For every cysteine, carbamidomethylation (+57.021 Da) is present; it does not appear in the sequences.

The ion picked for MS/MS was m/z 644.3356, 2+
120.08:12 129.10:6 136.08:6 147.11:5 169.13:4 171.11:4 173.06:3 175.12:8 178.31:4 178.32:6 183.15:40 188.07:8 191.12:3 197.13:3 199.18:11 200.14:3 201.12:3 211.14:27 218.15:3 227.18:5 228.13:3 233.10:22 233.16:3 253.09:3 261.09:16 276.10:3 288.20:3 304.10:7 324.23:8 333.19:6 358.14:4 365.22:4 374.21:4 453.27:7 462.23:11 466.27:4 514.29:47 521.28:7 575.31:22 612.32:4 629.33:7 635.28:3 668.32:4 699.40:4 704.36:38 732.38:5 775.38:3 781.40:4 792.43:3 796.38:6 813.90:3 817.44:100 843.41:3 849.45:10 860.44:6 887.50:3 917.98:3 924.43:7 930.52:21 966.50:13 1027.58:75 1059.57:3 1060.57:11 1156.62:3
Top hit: MEPILELESAR (confidence 0.99)
Mods: none
Calculated mass: 1286.6540 Da
Mass error: +2.0 ppm
Backbone bonds with an ion: 9 of 10
Measured neutral mass: 1286.657 Da
Order taken from the database: S9-A10
Peak assignments:
120.08 12 unassigned
129.10 6 unassigned
136.08 6 unassigned
147.11 5 unassigned
169.13 4 unassigned
171.11 4 unassigned
173.06 3 unassigned
175.12 8 y1
178.31 4 unassigned
178.32 6 unassigned
183.15 40 int PI-CO
188.07 8 unassigned
191.12 3 unassigned
197.13 3 unassigned
199.18 11 int IL-CO
200.14 3 unassigned
201.12 3 unassigned
211.14 27 int PI
218.15 3 unassigned
227.18 5 int IL
228.13 3 unassigned
233.10 22 a2
233.16 3 unassigned
253.09 3 unassigned
261.09 16 b2
276.10 3 unassigned
288.20 3 unassigned
304.10 7 unassigned
324.23 8 int PIL
333.19 6 y3
358.14 4 b3
365.22 4 unassigned
374.21 4 unassigned
453.27 7 int EPIL
462.23 11 y4
466.27 4 unassigned
514.29 47 y9(2+)
521.28 7 unassigned
575.31 22 y5
612.32 4 unassigned
629.33 7 unassigned
635.28 3 unassigned
668.32 4 unassigned
699.40 4 unassigned
704.36 38 y6
732.38 5 unassigned
775.38 3 unassigned
781.40 4 unassigned
792.43 3 unassigned
796.38 6 unassigned
813.90 3 unassigned
817.44 100 y7
843.41 3 unassigned
849.45 10 unassigned
860.44 6 unassigned
887.50 3 unassigned
917.98 3 unassigned
924.43 7 unassigned
930.52 21 y8
966.50 13 unassigned
1027.58 75 y9
1059.57 3 unassigned
1060.57 11 unassigned
1156.62 3 y10

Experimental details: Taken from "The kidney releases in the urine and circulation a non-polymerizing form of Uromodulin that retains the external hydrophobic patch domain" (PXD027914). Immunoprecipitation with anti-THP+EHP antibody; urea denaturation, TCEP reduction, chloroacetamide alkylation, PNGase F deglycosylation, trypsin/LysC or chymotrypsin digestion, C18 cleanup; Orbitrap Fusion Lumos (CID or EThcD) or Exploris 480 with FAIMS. Recorded for this sample: organism: Homo sapiens; method: Orbitrap Fusion Lumos, trypsin digest, EThcD. The peptides result from digestion with trypsin. Dissociation method: HCD.